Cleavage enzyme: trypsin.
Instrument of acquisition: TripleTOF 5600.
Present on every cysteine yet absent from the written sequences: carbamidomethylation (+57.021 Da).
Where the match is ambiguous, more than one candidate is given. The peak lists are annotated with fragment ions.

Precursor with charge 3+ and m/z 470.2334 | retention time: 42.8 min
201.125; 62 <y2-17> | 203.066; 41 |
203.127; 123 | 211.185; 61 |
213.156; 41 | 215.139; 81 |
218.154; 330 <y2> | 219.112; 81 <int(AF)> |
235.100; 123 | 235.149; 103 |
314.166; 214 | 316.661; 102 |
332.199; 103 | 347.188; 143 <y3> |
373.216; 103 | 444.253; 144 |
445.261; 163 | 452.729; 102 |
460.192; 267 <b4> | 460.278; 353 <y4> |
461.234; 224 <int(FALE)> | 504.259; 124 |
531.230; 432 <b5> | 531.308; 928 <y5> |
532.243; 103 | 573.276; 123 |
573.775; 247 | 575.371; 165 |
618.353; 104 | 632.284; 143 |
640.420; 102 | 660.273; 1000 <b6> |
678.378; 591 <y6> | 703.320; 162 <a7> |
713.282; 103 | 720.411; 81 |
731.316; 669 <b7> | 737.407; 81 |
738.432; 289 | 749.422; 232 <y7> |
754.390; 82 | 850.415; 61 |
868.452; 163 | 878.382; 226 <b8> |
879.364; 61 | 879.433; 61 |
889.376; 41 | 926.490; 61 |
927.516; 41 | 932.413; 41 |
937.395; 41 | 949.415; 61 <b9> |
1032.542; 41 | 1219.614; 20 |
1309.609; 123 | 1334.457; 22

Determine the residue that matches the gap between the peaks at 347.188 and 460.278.
Measured gap 113.090 versus residue mass 113.084: a match to leucine or isoleucine (L/I).

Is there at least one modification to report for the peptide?
No, there is none to report.

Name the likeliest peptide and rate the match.
MRGDAEAFALEAK [confident]

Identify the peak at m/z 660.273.
m/z 660.273 is assigned as b6, that is, the first 6 residues (MRGDAE), charge 1+.

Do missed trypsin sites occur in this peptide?
1 (after R2).